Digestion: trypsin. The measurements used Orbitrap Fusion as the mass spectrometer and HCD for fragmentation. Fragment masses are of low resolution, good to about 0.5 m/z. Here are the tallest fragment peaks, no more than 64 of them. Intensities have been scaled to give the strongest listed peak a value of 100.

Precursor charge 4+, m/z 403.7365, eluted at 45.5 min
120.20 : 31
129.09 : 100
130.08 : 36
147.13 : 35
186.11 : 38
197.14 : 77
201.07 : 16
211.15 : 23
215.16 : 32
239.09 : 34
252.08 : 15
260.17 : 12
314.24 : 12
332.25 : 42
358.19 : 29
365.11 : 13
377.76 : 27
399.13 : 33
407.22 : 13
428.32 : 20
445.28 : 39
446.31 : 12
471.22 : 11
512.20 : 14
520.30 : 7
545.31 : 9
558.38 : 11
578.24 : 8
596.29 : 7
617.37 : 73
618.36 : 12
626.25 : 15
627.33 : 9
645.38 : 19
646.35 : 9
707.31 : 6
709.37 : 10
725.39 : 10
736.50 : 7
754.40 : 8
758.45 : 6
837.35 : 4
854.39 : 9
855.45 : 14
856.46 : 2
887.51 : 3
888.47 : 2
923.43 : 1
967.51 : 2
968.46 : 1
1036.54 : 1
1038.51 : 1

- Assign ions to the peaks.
  - 147.13: y1 +K
- 332.25: y3 +GK
- 445.28: y4 +L
- 558.38: y5 +L
- 645.38: y6 +S
- 758.45: y7 +L
- 887.51: y8 +E
- 399.13: b3 +FNH
- 512.20: b4 +I
- 626.25: b5 +N
- 725.39: b6 +V
- 854.39: b7 +E
- 967.51: b8 +L
- 129.09: y1-H2O
- 707.31: b6-H2O
- 837.35: b7-NH3
- 120.20: immonium F
- 446.31: y4 isotope
- 646.35: y6 isotope
- 968.46: b8 isotope

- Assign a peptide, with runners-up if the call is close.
  FNHINVELSLLGKK
Probability correct: 99%
Competing matches: none close

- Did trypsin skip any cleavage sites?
  missed=1; after K13.